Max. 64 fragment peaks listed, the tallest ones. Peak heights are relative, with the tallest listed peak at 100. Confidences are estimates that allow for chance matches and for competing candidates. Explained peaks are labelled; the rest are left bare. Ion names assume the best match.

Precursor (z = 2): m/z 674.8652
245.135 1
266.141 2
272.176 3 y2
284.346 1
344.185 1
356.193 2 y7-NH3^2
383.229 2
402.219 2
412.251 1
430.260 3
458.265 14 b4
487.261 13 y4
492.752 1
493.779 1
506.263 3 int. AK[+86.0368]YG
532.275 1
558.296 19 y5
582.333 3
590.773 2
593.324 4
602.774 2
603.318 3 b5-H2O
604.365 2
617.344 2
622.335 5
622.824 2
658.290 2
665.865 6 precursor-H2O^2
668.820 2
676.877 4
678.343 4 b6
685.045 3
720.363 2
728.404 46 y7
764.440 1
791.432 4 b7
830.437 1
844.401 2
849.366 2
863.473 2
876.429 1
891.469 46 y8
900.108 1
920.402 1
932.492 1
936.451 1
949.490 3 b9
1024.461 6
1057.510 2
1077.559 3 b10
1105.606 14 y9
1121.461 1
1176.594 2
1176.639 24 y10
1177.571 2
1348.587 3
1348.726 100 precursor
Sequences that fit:
- TAAK[+86.0368]YGLASQPR (0.90)
Modified residues: hydroxyisobutyrylation on K4; Elemental formula: C59H97N17O19; Calculated mass: 1347.7147 Da; Mass error: +0.9 ppm; Bonds covered: 9 of 11; Taxon: Mus musculus; Residues the ladder does not order: T1-A2, P11-R12

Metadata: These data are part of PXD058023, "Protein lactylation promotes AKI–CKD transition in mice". Species sampled: Mus musculus. Recorded for this sample: material: kidney. Protein digestion was performed with trypsin. MS/MS acquired on timsTOF Pro. Fragment m/z values are singly charged equivalents where a charge could be assigned, and as recorded otherwise.